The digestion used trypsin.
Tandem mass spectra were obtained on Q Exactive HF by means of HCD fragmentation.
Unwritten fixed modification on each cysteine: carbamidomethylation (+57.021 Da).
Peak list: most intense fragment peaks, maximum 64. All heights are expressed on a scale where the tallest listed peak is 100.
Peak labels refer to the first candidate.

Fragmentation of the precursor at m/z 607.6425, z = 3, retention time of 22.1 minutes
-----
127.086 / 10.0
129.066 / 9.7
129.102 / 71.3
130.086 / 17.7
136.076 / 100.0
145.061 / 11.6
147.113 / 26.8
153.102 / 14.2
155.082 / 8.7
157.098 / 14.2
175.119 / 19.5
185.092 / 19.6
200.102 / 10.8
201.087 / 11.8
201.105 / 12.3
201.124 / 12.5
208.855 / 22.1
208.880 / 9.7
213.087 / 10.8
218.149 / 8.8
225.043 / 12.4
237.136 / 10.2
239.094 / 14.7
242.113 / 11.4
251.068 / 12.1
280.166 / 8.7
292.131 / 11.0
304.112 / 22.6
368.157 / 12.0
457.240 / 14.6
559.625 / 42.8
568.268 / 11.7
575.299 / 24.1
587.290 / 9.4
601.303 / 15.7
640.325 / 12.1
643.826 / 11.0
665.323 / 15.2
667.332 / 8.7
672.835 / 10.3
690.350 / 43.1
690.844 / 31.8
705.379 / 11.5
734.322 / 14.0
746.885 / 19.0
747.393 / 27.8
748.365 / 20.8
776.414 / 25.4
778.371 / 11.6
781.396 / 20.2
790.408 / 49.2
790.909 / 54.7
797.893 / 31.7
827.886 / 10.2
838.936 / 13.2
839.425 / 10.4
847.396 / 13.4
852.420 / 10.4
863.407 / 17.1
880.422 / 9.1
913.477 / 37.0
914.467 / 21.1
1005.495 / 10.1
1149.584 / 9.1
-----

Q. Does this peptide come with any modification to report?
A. No, none to report.

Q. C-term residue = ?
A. K = lysine.

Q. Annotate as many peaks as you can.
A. 129.102 -> y1-H2O; 790.909 -> y15^2+i; 790.408 -> y15^2; 690.350 -> y13^2; 559.625 -> y16^3; 913.477 -> y9; 747.393 -> y14^2+i; 147.113 -> y1; 776.414 -> y8; 575.299 -> y11^2; 781.396 -> y15-H2O^2; 746.885 -> y14^2; 130.086 -> y1-NH3; 665.323 -> internal PSLTEH; 457.240 -> y9^2; 838.936 -> y16^2; 201.124 -> y2-NH3; 368.157 -> internal TEH; 145.061 -> b2; 705.379 -> y7; 242.113 -> b3; 672.835 -> b13^2; 1149.584 -> y11; 218.149 -> y2

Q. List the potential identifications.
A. SGPSLTEHVHADLATSAK [99%]